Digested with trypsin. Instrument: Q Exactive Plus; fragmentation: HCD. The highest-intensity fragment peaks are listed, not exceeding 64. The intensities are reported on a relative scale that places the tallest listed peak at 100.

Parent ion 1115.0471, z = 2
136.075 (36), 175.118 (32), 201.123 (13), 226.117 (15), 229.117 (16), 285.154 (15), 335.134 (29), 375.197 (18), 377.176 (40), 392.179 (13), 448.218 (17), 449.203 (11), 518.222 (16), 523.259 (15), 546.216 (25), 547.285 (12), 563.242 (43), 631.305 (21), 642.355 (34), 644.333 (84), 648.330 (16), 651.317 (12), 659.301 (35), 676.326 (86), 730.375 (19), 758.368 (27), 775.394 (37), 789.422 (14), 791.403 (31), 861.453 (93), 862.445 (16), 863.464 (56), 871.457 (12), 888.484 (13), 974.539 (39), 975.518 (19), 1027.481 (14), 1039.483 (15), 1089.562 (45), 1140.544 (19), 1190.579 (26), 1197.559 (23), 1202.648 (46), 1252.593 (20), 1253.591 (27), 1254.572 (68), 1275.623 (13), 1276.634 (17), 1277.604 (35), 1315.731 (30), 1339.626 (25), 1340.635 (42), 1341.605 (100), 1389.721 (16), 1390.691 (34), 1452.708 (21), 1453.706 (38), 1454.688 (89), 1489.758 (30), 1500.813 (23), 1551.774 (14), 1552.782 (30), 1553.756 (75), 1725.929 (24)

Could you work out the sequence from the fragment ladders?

The precursor at m/z 1115.0471, charge 2+, has a neutral mass of 2228.080 Da.

y series from the C-terminal end, starting value H2O + H+ (19.018):
y1 175.118: +156.100 = R
y3 377.176: +202.058 = maybe A + M, or D + S; order not shown
y5 547.285: +170.109 = maybe A + V, or G + L/I; order not shown
y6 644.333: +97.048 = P
y7 791.403: +147.070 = F
y9 1039.483: +248.080 = maybe M(+15.99) + T; order not shown
y11 1197.559: +158.076 = maybe A + S, or G + T; order not shown
y12 1254.572: +57.013 = G
y13 1341.605: +87.033 = S
y14 1454.688: +113.083 = L/I
y15 1553.756: +99.068 = V
Beyond the last y ion, up to the whole peptide (MH+): 675.33 = a gap that this step does not resolve

With a proton (1.007) as the starting point, the b ladder from the N-terminus reads:
b2 229.117: +228.110 = maybe D + L/I, or E + V, or M + P; order not shown
b3 392.179: +163.062 = Y
b4 449.203: +57.024 = G
b5 563.242: +114.039 = N
b6 676.326: +113.084 = L/I
b7 775.394: +99.068 = V
b8 888.484: +113.090 = L/I
b9 975.518: +87.034 = S
b? 1089.562: +114.044 = maybe N, or G + G

The complement of y 1197.559 lies 57.03 from b 1089.562: G
The complement of y 1039.483 lies 101.05 from b 1089.562: T

The steps fix [228.110 Da]YGNLVLSGGT[248.080 Da]FP[170.109 Da][202.058 Da]R, where a mass stands for residues that they leave open. Leu and Ile weigh the same, so both are written L.

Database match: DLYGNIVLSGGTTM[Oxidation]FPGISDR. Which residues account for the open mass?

DL weighs 228.111, for the gap of 228.110.
TM[Oxidation] weighs 248.083, for the gap of 248.080.
GI weighs 170.106, for the gap of 170.109.
SD weighs 202.059, for the gap of 202.058.
Total: 2228.078 Da calculated, 2228.080 Da from the precursor.

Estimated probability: 99%
Annotation: 175.118: y1 | 377.176: y3 | 547.285: y5 | 644.333: y6 | 791.403: y7 | 1039.483: y9 | 1197.559: y11 | 1254.572: y12 | 1341.605: y13 | 1454.688: y14 | 1553.756: y15 | 229.117: b2 | 392.179: b3 | 449.203: b4 | 563.242: b5 | 676.326: b6 | 775.394: b7 | 888.484: b8 | 975.518: b9 | 1089.562: b11 | 1190.579: y12-CH4SO | 1277.604: y13-CH4SO | 1390.691: y14-CH4SO | 1489.758: y15-CH4SO | 546.216: b5-NH3 | 659.301: b6-NH3 | 758.368: b7-NH3 | 871.457: b8-NH3 | 201.123: a2 | 648.330: a6 | 285.154: internal GNI | 335.134: internal YGN | 448.218: internal LYGN | 136.075: immonium Y